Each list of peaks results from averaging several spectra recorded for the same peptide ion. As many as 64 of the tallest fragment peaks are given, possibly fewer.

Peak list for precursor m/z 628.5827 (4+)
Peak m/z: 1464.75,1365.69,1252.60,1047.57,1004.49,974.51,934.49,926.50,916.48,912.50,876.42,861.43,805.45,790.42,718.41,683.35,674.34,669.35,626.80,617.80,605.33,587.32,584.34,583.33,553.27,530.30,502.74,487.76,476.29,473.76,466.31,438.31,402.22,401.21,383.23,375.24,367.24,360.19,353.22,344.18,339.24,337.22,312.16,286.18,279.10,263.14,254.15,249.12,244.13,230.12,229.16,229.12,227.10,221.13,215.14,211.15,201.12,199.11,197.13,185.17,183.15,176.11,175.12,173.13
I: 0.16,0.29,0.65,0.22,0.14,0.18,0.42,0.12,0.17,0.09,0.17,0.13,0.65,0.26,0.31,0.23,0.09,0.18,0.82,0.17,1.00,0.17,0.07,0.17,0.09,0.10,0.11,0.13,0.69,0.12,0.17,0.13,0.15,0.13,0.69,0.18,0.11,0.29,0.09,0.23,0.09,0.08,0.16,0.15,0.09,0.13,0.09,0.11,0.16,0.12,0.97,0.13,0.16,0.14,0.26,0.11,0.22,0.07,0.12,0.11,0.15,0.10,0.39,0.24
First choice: FTQAQREIYDIVLESLETSLR - confident, 99%
Chemical formula: C111H179N29O37
Calculated mass: 2510.3017 Da
Bonds covered: 13 of 20
From protein: Xaa-Pro aminopeptidase (pepP, P15034)
Organism: Escherichia coli
Order not shown by the fragments: F1-T2, Q3-E7, Y9-D10, S19-L20
Labelled peaks:
173.13,SL-CO internal
175.12,y1
201.12,SL internal
221.13,a2
229.12,DI internal
230.12,TQ internal
249.12,b2
279.10,YD internal
344.18,LET internal
375.24,y3
476.29,y4
487.76,b8(2+)
587.32,y5-H2O
605.33,y5
617.80,b10-H2O(2+)
626.80,b10(2+)
674.34,b11-H2O(2+)
683.35,b11(2+)
718.41,y6
805.45,y7
861.43,b7
916.48,y8-H2O
934.49,y8
974.51,b8
1047.57,y9
1252.60,b10
1365.69,b11
1464.75,b12

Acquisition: The analysed material came from Escherichia coli. Acquired with HCD fragmentation.